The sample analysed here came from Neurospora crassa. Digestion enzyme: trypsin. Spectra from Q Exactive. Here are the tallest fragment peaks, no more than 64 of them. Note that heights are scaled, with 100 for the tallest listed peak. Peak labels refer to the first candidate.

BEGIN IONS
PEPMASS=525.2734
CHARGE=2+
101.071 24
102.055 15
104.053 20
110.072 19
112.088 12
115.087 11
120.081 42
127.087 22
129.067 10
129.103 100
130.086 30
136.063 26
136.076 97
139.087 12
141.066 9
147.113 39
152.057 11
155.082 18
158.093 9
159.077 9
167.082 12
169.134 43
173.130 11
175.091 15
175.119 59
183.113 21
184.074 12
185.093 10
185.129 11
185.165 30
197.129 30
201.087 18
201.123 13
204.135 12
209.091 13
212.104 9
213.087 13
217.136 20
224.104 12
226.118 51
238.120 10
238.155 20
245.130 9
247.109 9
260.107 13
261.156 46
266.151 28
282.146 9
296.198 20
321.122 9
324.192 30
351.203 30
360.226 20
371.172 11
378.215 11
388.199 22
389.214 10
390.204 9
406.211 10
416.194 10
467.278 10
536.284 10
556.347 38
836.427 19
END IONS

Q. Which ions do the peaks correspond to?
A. y1 = 147.11, y2 = 204.14, y3 = 261.16, y4 = 360.23, y6 = 556.35, y1-H2O = 129.10, y1-NH3 = 130.09, a1 = 101.07

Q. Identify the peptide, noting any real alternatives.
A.
1. QAT[Phospho]LPVVGGK: 99%

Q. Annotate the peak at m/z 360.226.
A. At m/z 360.226: y4, corresponding to the last 4 residues (VGGK), charge 1+.

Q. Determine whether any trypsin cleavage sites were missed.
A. No missed sites.